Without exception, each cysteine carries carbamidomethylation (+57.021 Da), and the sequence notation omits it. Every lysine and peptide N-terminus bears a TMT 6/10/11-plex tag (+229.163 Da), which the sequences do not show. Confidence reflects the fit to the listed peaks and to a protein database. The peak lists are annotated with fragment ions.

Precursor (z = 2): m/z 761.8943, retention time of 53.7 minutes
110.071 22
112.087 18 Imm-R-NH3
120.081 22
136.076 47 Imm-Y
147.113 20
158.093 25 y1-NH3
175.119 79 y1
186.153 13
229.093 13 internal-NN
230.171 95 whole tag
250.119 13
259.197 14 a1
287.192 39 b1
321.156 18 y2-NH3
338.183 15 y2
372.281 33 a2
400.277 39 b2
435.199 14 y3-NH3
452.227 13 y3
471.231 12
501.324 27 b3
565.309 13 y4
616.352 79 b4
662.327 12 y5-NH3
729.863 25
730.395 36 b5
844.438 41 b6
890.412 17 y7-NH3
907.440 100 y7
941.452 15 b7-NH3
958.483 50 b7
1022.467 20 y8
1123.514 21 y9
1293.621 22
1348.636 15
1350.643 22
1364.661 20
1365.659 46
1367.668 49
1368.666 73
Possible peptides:
1) GLTDNNNLNYR - 0.99
Modified residues: only the fixed ones
Calculated mass: 1521.7739 Da
Precursor mass error: +0.1 ppm
Bonds covered: 10 of 10
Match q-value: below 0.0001
Protein's organism: Drosophila melanogaster
Measured neutral mass: 1521.774 Da
Order not fixed by the main ion series: none

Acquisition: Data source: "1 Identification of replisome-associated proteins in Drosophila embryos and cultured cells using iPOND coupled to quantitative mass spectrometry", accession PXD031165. The sample material stems from Drosophila melanogaster. Conditions of this sample: extract: iPOND streptavidin pull-down of EdU-labelled nascent chromatin; multiplexed conditions: EdU pulse and thymidine chase replicates. Cleavage enzyme: trypsin. The technique used to fragment the peptides was HCD.